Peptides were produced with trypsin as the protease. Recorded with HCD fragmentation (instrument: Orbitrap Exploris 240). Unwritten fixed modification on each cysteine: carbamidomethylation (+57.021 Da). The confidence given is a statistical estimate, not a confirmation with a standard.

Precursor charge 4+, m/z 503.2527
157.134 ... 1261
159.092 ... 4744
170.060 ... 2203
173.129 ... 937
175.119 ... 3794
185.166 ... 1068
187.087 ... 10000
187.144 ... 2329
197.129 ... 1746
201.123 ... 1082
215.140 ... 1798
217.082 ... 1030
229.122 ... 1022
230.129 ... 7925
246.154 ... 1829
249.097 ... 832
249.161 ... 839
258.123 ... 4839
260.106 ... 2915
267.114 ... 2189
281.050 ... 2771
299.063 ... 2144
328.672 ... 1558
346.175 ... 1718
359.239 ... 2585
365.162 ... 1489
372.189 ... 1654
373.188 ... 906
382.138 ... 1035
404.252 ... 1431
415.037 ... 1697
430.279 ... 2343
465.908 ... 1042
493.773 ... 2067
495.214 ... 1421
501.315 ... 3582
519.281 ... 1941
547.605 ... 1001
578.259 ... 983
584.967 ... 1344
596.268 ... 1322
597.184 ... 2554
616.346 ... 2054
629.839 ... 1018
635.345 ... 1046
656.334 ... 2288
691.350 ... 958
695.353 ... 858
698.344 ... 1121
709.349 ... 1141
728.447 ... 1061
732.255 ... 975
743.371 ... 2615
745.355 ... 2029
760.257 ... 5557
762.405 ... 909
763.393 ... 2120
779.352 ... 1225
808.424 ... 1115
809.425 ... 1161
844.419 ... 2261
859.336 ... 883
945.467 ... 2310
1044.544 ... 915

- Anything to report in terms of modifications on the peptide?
  The answer is no.

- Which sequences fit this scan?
  AWLDEHTLVTTSHDASVK 99%

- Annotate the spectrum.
  230.129 [a2] | 258.123 [b2] | 159.092 [immonium W] | 743.371 [y7] | 945.467 [y9] | 656.334 [y6] | 844.419 [y8] | 519.281 [y5] | 372.189 [y7^2] | 328.672 [y6^2] | 404.252 [y4] | 584.967 [y16^3] | 382.138 [int(DEH)] | 629.839 [y12^2] | 1044.544 [y10]